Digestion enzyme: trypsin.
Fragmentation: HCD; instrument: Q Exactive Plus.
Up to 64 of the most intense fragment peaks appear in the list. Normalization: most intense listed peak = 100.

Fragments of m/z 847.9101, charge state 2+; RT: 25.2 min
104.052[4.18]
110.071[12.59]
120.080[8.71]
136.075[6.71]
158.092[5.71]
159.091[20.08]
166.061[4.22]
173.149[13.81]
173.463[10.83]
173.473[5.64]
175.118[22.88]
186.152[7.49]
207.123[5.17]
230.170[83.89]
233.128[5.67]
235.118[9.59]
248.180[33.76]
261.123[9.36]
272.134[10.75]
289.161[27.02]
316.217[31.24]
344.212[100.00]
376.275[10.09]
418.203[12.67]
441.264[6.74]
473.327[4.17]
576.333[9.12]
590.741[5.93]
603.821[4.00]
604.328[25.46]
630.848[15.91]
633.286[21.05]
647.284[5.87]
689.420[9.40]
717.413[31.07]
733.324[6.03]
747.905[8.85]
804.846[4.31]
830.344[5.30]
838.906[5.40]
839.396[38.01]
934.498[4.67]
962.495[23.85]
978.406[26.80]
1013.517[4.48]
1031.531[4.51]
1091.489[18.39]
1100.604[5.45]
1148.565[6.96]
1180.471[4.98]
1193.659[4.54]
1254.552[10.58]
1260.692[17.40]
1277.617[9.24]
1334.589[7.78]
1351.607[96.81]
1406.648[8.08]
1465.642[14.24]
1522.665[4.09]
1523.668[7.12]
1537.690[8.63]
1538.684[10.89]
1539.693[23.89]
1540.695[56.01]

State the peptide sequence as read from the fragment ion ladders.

A precursor at m/z 847.9101 with charge 2+ means a neutral mass of 1693.806 Da.

For the y series, read from the C-terminus and start from water plus a proton (19.018):
y1 175.118: +156.100 = R
y2 289.161: +114.043 = N
y3 418.203: +129.042 = E
y5 733.324: +315.121 = a gap, perhaps E + W
y7 978.406: +245.082 = a gap, perhaps M + N
y8 1091.489: +113.083 = L/I
y9 1254.552: +163.063 = Y
y10 1351.607: +97.055 = P
Subtracting the last y ion from MH+: 343.21 = N with the terminal +229.16

b ladder from the N-terminus, baseline proton = 1.007:
b1 344.212: +343.205 = N with the terminal +229.16
b2 441.264: +97.052 = P
b3 604.328: +163.064 = Y
b4 717.413: +113.085 = L/I
b6 962.495: +245.082 = a gap, perhaps M + N
b7 1148.565: +186.070 = W
b8 1277.617: +129.052 = E
b9 1406.648: +129.031 = E
From the last b ion up to MH+ less water: 270.15 = a gap, perhaps N + R

From these steps alone: (tmt)-NPYL[245.082 Da]WEENR. Any L could be I.

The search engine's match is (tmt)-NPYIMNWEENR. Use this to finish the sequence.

245.082: MN, 245.083 by calculation
The peptide's calculated mass is 1693.809 Da.

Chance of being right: 0.99
Peak annotations: 104.052 [M immonium]; 136.075 [Y immonium]; 158.092 [y_1-NH3]; 159.091 [W immonium]; 175.118 [y_1]; 230.170 [cleaved tag]; 233.128 [internal-PY-CO]; 261.123 [internal-PY]; 272.134 [y_2-NH3]; 289.161 [y_2]; 316.217 [a_1]; 344.212 [b_1]; 418.203 [y_3]; 441.264 [b_2]; 576.333 [a_3]; 604.328 [b_3]; 689.420 [a_4]; 717.413 [b_4]; 733.324 [y_5]; 830.344 [y_6-NH3]; 838.906 [prec-H2O²⁺]; 839.396 [prec-NH3²⁺]; 934.498 [a_6]; 962.495 [b_6]; 978.406 [y_7]; 1091.489 [y_8]; 1148.565 [b_7]; 1254.552 [y_9]; 1277.617 [b_8]; 1334.589 [y_10-NH3]; 1351.607 [y_10]; 1406.648 [b_9]